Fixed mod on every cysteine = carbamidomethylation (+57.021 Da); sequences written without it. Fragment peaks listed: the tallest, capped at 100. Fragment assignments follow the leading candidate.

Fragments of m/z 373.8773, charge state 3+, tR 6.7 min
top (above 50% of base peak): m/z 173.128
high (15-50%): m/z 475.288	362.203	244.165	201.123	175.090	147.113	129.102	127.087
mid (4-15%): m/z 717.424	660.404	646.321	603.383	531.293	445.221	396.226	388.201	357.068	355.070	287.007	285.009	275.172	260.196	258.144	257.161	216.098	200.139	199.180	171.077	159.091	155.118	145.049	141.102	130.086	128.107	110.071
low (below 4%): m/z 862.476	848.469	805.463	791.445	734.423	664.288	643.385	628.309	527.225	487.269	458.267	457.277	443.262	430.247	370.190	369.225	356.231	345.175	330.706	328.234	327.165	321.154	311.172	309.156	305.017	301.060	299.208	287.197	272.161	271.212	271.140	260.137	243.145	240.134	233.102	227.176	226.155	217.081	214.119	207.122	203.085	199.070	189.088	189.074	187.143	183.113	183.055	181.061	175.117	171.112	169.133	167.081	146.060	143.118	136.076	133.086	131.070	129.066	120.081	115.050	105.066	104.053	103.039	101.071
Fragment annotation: 101.07 is Imm-Q, 104.05 is Imm-M, 129.10 is y1-H2O, 130.09 is y1-NH3, 143.12 is VA-CO internal, 147.11 is y1, 171.11 is VA internal, 173.13 is a2, 175.09 is AM-CO internal, 183.11 is b2-H2O, 201.12 is b2, 203.09 is AM internal, 216.10 is SQ internal, 244.17 is a3, 257.16 is y2-H2O, 258.14 is y2-NH3, 272.16 is b3, 275.17 is y2, 328.23 is K[+114.0429]I-CO internal, 345.18 is y3-NH3, 356.23 is K[+114.0429]I internal, 362.20 is y3, 443.26 is K[+114.0429]IS internal, 445.22 is AMK[+114.0429] internal, 457.28 is y4-H2O, 475.29 is y4, 487.27 is MK[+114.0429]I internal, 628.31 is b5-NH3, 717.42 is y5, 848.47 is y6
Candidate peptides:
1. TVAMK[+114.0429]ISQK (confidence 99%)
Chemical formula: C47H86N14O15S
Monoisotopic mass: 1118.6118 Da
Matched intensity: 56%
Cleavages seen: 7 of 8
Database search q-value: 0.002
Protein match: Aldehyde dehydrogenase 1A1 (Aldh1a1, P24549)
Measured neutral mass: 1118.610 Da

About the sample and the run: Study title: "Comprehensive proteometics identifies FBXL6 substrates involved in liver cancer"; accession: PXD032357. Sampled organism(s): Mus musculus. Conditions of this sample: material: liver tissue; health: tumour-adjacent tissue. enzyme=trypsin. Acquired on Orbitrap Fusion with HCD.